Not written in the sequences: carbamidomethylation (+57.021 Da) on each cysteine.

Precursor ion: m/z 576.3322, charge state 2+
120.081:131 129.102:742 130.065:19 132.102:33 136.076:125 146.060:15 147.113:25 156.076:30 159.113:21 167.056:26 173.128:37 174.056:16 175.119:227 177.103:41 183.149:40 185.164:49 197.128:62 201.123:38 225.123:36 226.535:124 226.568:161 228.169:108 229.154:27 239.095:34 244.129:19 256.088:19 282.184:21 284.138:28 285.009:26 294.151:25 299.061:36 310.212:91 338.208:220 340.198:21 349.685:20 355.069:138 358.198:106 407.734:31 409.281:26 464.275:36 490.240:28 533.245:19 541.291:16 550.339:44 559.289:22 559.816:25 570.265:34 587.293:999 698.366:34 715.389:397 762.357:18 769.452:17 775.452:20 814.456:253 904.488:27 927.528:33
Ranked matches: {"[Gln->pyro-Glu]-QLIVKPWER": "99%"}
Chemical formula: C55H86N14O13 | Precursor error: -0.0 ppm | Intensity explained: 54% | Cleavages seen: 6 of 8 | From protein: Ribosome-recycling factor (frr, A0ABX5QU71) | Protein positions: 63-71 | Stretches of unproven order: Q1-L2, W7-E8
Fragment matches: 587.293 y4 | 715.389 y5 | 814.456 y6 | 175.119 y1 | 338.208 b3 | 228.169 int VK | 358.198 y5++ | 310.212 a3 | 197.128 a2 | 464.275 y7++ | 225.123 b2 | 570.265 y4-NH3 | 698.366 y5-NH3 | 407.734 y6++ | 490.240 y3 | 284.138 int PW | 294.151 y4++ | 349.685 y5-NH3++

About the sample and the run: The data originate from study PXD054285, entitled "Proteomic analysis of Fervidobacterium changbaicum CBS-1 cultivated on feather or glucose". Organism(s): Fervidobacterium changbaicum. Peptides were produced with trypsin as the protease. Spectrometer: Orbitrap Exploris 480.